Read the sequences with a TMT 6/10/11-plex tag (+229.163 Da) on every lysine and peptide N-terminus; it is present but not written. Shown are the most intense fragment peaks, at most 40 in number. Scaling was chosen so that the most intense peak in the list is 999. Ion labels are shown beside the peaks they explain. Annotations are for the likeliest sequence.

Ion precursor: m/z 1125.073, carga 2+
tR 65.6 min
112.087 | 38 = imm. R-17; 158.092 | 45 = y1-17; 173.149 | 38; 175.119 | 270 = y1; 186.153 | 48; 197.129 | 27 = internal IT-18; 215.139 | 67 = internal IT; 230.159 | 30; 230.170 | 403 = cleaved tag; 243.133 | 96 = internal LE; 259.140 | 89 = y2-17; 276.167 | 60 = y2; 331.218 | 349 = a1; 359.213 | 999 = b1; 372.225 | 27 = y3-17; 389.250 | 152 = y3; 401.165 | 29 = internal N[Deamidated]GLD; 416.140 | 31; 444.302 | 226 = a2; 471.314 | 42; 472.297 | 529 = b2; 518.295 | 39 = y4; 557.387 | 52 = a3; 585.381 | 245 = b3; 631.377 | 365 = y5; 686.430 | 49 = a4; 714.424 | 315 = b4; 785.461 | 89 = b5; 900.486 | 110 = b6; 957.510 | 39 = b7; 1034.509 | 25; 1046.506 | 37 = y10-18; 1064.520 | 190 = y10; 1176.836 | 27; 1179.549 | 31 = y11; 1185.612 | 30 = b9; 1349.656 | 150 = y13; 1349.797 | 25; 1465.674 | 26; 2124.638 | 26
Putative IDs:
* EILEAN[Deamidated]GLDSSGSDLEITR (prob. 0.99)
PTMs: deamidation on N6 | Monoisotopic mass: 2248.1273 Da | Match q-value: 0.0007 | Protein match: Poly [ADP-ribose] polymerase (KIW84_074439, A0A9D4VTX5) | Location: 80-98 | Neutral mass: 2248.131 Da | Residues the ladder does not order: S10-D14

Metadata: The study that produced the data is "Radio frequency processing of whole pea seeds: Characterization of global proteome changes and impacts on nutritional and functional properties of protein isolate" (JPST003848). Sample organism: Lathyrus oleraceus subsp. oleraceus. Sample details: material: seed protein isolate. The peptides come from proteins digested with trypsin. The peptide ions were fragmented by HCD; the mass spectrometer was Q Exactive.